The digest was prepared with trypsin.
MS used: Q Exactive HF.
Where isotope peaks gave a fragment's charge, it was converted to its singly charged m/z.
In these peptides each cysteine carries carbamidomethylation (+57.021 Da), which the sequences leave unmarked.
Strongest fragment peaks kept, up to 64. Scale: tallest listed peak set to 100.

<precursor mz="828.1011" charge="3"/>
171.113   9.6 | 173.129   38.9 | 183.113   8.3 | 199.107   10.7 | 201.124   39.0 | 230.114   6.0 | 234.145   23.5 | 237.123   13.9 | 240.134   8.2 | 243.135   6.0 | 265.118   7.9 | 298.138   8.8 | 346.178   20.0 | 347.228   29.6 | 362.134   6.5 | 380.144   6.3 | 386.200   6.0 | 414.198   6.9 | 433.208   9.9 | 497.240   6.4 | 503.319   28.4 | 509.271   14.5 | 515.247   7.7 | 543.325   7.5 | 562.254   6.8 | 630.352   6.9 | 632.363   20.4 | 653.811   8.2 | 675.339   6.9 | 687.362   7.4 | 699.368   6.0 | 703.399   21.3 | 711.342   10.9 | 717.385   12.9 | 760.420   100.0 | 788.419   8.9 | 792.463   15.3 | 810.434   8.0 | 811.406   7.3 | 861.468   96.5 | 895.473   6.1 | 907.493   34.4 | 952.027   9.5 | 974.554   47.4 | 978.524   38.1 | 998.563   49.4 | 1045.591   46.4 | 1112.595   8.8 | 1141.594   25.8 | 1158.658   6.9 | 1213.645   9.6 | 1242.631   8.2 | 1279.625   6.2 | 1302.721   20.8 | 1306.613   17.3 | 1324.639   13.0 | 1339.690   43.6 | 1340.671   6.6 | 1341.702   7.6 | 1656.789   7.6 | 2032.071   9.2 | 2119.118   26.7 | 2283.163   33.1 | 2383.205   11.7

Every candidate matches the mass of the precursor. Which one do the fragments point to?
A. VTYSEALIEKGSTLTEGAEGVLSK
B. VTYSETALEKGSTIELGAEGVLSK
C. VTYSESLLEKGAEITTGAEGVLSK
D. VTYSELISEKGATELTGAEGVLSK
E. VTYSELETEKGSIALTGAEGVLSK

VTYSELETEKGSIALTGAEGVLSK, listed as E. Matched b and y ions per candidate: 12 for A, 12 for B, 14 for C, 16 for D and 18 for E.

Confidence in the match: secure
Explained peaks: 234.145 [y(2)], 347.228 [y(3)], 503.319 [y(5)], 632.363 [y(6)], 703.399 [y(7)], 760.420 [y(8)], 861.468 [y(9)], 974.554 [y(10)], 1045.591 [y(11)], 1302.721 [y(14)], 895.473 [y(18)++], 952.027 [y(19)++], 2032.071 [y(20)], 2119.118 [y(21)], 1141.594 [y(22)++], 2383.205 [y(23)], 201.124 [b(2)], 1324.639 [b(12)], 183.113 [b(2)-H2O], 346.178 [b(3)-H2O], 433.208 [b(4)-H2O], 562.254 [b(5)-H2O], 675.339 [b(6)-H2O], 1306.613 [b(12)-H2O], 653.811 [b(12)-H2O++], 173.129 [a(2)], 230.114 [internal TGA], 237.123 [internal TY-CO], 243.135 [internal EL], 265.118 [internal TY], 362.134 [internal YSE-H2O], 380.144 [internal YSE]